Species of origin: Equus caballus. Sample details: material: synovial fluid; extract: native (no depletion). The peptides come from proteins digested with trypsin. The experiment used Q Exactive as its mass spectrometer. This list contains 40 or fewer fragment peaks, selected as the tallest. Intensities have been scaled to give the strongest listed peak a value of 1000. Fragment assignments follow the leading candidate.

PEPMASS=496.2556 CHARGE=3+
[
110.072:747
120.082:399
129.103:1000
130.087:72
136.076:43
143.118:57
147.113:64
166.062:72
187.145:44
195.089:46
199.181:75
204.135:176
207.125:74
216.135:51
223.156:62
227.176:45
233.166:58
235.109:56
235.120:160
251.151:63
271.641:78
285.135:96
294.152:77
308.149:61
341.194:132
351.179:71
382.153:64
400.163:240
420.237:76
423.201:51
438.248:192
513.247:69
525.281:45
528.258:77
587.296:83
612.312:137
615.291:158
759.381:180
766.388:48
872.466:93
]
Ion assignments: imm(H) 110.072; imm(F) 120.082; y1-H2O 129.103; y1-NH3 130.087; y1 147.113; internal HG 195.089; y2 204.135; internal PH-CO 207.125; b2 216.135; internal HL-CO 223.156; internal FS 235.109; internal PH 235.120; internal HL 251.151; internal FH 285.135; b5++ 308.149; y3 341.194; internal DFH 400.163; y4-H2O 420.237; y4 438.248; internal DFHL 513.247; y5 525.281; internal KDFH 528.258; a5 587.296; y6 612.312; b5 615.291; y7 759.381; y8 872.466
Sequences that fit: {"SKDFHLFSSPHGK": "99%"}
PTMs: none | Intensity explained: 85% | Neutral mass: 1485.745 Da | Order taken from the database: S1-K2, D3-H5